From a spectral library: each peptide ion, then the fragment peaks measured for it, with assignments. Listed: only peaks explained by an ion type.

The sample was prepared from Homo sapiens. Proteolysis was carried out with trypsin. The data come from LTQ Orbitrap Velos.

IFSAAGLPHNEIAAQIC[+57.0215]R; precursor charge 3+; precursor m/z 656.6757
-----
159.08|114 <int SA>
175.12|233 <y(1)>
200.10|41 <int AQ>
207.12|227 <int PH-28>
230.11|65 <int SAA>
233.16|815 <a(2)>
235.12|727 <int PH>
252.11|124 <int HN>
261.16|220 <b(2)>
287.13|251 <int SAAG>
318.12|137 <y(2)-17>
330.18|39 <b(3)-18>
335.15|65 <y(2)>
349.16|157 <int PHN>
381.15|50 <int HNE>
448.23|46 <y(3)>
478.20|232 <int PHNE>
576.30|73 <y(4)>
591.28|66 <int PHNEI>
606.30|283 <y(10)^2>
645.82|53 <y(11)-18^2>
646.31|137 <y(11)-17^2>
647.33|269 <y(5)>
654.82|446 <y(11)^2>
662.33|63 <int PHNEIA>
718.37|566 <y(6)>
831.45|420 <y(7)>
960.49|309 <y(8)>
1057.51|113 <y(9)-17>
1074.54|999 <y(9)>
1211.59|190 <y(10)>
1291.62|52 <y(11)-17>
1308.65|885 <y(11)>
-----
How sure: 0.99

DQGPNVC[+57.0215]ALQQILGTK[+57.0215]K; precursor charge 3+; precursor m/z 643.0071
-----
147.11|181 <y(1)>
216.10|323 <a(2)>
226.08|299 <b(2)-18>
227.07|202 <b(2)-17>
244.09|587 <b(2)>
269.12|165 <int GPN>
311.17|350 <int PNV>
332.23|523 <y(2)>
345.16|118 <int C[+57.0215]AL>
370.21|146 <int LQQ>
433.28|133 <y(3)>
490.30|795 <y(4)>
585.38|138 <y(5)-18>
603.38|999 <y(5)>
716.47|432 <y(6)>
827.50|166 <y(7)-17>
955.56|148 <y(8)-17>
972.58|348 <y(8)>
-----
How sure: 0.85
Alternatives: DQGPNVC[+57.0215]ALQQILGTKK[+57.0215] - 0.05

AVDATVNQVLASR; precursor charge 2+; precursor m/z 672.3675
-----
101.07|106 <immonium Q>
112.09|77 <immonium R-17>
143.12|999 <a(2)>
171.11|433 <b(2)>
175.12|597 <y(1)>
245.12|85 <y(2)-17>
262.15|116 <y(2)>
270.11|319 <int DAT-18>
286.14|427 <b(3)>
288.12|79 <int DAT>
333.19|217 <y(3)>
342.18|136 <int VNQ>
440.21|108 <b(5)-18>
446.27|189 <y(4)>
545.34|175 <y(5)>
770.42|79 <y(7)-17>
787.44|610 <y(7)>
886.51|319 <y(8)>
987.56|358 <y(9)>
1058.60|145 <y(10)>
1173.62|260 <y(11)>
-----
How sure: 0.99

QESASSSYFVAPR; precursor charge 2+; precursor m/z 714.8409
-----
101.07|273 <a(1)>
102.06|168 <immonium E>
112.09|161 <immonium R-17>
120.08|184 <immonium F>
131.08|254 <int SA-28>
136.08|259 <immonium Y>
158.09|89 <y(1)-17>
159.08|207 <int SA>
175.12|552 <y(1)>
230.11|492 <a(2)>
240.10|712 <b(2)-18>
241.08|431 <b(2)-17>
255.15|644 <y(2)-17>
258.11|335 <b(2)>
272.17|713 <y(2)>
311.14|74 <int YF>
326.18|302 <y(3)-17>
327.13|375 <b(3)-18>
328.11|541 <b(3)-17>
343.21|740 <y(3)>
398.17|232 <b(4)-18>
442.28|339 <y(4)>
485.20|81 <b(5)-18>
486.18|209 <b(5)-17>
589.35|494 <y(5)>
705.84|216 <prec-18^2>
752.41|451 <y(6)>
839.44|535 <y(7)>
926.47|870 <y(8)>
1013.50|999 <y(9)>
1084.54|368 <y(10)>
1153.57|72 <y(11)-18>
1171.58|983 <y(11)>
-----
How sure: 0.99